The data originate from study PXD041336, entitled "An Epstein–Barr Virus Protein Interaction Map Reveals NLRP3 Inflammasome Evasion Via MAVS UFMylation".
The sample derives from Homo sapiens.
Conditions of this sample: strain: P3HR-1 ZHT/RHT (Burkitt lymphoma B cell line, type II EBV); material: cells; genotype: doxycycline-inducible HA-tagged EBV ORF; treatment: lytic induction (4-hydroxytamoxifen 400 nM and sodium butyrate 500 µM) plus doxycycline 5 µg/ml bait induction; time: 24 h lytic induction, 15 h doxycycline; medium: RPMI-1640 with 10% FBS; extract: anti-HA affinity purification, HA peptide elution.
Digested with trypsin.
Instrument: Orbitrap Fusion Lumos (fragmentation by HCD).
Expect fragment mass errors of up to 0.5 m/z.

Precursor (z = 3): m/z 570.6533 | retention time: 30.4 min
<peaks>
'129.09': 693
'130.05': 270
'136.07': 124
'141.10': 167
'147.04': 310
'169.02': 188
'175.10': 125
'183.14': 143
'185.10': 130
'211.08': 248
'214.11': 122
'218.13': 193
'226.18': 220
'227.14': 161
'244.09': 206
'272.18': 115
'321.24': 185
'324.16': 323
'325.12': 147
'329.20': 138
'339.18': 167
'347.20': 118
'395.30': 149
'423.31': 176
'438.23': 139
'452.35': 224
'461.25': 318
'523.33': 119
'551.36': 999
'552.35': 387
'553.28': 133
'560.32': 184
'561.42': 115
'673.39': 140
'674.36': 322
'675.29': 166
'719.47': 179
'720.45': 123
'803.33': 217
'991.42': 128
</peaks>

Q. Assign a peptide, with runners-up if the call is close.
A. KPLLVPASTENVNEAK
ID confidence: almost certain
Other contenders: none

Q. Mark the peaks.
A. 551.36 -> b5; 129.09 -> y1-H2O; 552.35 -> b5 isotope; 674.36 -> y6; 461.25 -> y4; 147.04 -> y1; 452.35 -> b4; 226.18 -> b2; 803.33 -> y7; 218.13 -> y2; 321.24 -> b3-H2O; 560.32 -> y5; 719.47 -> b7; 339.18 -> b3; 675.29 -> y6 isotope; 673.39 -> b13-H2O 2+; 329.20 -> y3-H2O; 991.42 -> y9; 347.20 -> y3